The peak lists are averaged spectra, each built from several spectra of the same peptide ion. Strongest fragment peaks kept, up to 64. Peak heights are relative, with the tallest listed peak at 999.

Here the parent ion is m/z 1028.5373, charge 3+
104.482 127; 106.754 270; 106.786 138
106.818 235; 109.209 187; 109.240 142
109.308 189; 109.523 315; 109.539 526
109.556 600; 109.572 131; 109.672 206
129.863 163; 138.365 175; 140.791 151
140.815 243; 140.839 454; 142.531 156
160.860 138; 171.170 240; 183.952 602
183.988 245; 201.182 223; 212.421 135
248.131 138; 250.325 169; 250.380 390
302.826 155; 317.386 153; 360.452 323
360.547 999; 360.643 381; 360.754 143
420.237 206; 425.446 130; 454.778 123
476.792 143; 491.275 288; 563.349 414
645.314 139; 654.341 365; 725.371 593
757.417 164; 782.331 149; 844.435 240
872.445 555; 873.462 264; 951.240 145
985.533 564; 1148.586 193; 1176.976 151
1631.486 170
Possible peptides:
1) [iTRAQ8plex]-DAYAFLYPFGWQEVVIEGQDK[iTRAQ8plex], probable, 90%
Modified residues: an iTRAQ 8-plex tag on the N-terminus and an iTRAQ 8-plex tag on K21; Chemical formula: C132[13C]14H211N31[15N]2O40; Source protein: PsbP-like protein 1, chloroplastic (PPL1, P82538)
Annotated peaks:
104.482 127 "none"; 106.754 270 "none"; 106.786 138 "none"
106.818 235 "none"; 109.209 187 "none"; 109.240 142 "none"
109.308 189 "none"; 109.523 315 "none"; 109.539 526 "none"
109.556 600 "none"; 109.572 131 "none"; 109.672 206 "none"
129.863 163 "none"; 138.365 175 "none"; 140.791 151 "none"
140.815 243 "none"; 140.839 454 "none"; 142.531 156 "none"
160.860 138 "none"; 171.170 240 "none"; 183.952 602 "none"
183.988 245 "none"; 201.182 223 "none"; 212.421 135 "none"
248.131 138 "none"; 250.325 169 "none"; 250.380 390 "none"
302.826 155 "none"; 317.386 153 "none"; 360.452 323 "none"
360.547 999 "none"; 360.643 381 "none"; 360.754 143 "none"
420.237 206 "b1"; 425.446 130 "none"; 454.778 123 "none"
476.792 143 "none"; 491.275 288 "b2"; 563.349 414 "none"
645.314 139 "none"; 654.341 365 "b3"; 725.371 593 "b4"
757.417 164 "none"; 782.331 149 "none"; 844.435 240 "none"
872.445 555 "b5"; 873.462 264 "b5 isotope"; 951.240 145 "none"
985.533 564 "b6"; 1148.586 193 "b7"; 1176.976 151 "none"
1631.486 170 "none"

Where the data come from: The analysed material came from Arabidopsis thaliana. Fragmentation was done with HCD.